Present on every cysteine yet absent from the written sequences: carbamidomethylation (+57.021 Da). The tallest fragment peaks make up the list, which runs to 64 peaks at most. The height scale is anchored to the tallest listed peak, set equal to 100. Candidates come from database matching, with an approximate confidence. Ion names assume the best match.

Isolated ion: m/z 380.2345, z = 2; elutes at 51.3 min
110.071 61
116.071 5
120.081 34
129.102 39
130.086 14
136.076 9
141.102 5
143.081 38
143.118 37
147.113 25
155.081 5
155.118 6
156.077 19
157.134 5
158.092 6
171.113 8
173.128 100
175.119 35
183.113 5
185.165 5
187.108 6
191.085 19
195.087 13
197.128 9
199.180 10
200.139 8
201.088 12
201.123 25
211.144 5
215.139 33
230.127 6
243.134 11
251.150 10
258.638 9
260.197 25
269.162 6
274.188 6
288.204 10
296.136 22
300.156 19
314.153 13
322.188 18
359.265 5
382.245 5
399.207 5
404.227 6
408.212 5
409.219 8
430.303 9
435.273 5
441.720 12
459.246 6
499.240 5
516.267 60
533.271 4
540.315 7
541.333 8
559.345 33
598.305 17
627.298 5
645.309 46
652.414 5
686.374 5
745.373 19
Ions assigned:
- y1-H2O, 129.102
- y1-NH3, 130.086
- y1, 147.113
- a2, 173.128
- b2-H2O, 183.113
- b2, 201.123
- y2, 260.197
- int EAV, 300.156
- y3, 359.265
- y4, 430.303
- y5-H2O, 541.333
- y5, 559.345
Putative peptide: SLEAVLK (confident, 98%)
Molecular formula: C34H62N8O11; Theoretical neutral mass: 758.4538 Da; Error: +0.8 ppm; Explained intensity: 30%; Bond coverage: 5 of 6; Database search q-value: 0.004; Observed mass: 758.454 Da; Order not fixed by the main ion series: S1-L2

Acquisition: The proteins underwent trypsin digestion. Fragmentation was carried out by HCD, with Orbitrap Exploris 480 as the instrument.